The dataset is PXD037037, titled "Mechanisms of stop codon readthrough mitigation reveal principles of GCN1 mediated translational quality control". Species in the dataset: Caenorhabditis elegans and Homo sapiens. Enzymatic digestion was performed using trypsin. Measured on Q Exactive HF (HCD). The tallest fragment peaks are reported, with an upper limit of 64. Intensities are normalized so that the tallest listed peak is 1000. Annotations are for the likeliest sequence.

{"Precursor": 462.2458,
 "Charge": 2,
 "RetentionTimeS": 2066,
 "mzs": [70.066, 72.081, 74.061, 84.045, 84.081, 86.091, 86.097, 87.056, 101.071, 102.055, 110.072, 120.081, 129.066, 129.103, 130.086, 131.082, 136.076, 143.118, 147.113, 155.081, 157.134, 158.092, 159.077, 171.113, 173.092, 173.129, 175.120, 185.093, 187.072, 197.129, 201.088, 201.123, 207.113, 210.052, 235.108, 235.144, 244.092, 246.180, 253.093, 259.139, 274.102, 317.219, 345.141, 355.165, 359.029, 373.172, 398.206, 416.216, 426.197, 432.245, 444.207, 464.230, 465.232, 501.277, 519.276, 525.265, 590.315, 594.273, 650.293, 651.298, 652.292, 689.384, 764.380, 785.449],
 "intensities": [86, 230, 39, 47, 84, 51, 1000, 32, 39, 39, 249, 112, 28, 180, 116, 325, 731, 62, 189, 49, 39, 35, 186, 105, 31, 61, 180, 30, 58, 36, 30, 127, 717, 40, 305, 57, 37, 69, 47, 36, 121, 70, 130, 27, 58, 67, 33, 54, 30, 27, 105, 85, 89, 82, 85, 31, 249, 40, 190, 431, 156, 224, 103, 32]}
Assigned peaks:
y1 +K	147.113
y2 +V	246.180
y3 +A	317.219
y4 +D	432.245
y5 +S	519.276
y6 +A	590.315
y7 +V	689.384
b2 +AY	235.108
y1-H2O	129.103
y1-NH3	130.086
a2	207.113
ASD internal	274.102
ASDA internal	345.141
VASD internal	373.172
V immonium	72.081
K-NH3 immonium	84.081
Y immonium	136.076
Ranking:
- AYVASDAVK: firm
Modifications: none
Elemental formula: C41H66N10O14
Calculated mass: 922.4760 Da
Explained intensity: 43%
Bonds covered: 7 of 8
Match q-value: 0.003
Source protein: Malate dehydrogenase, mitochondrial (mdh-2, O02640)
Taxon: Caenorhabditis elegans
Observed mass: 922.477 Da
Specificity: one end was not made by the enzyme
Order not shown by the fragments: A1-Y2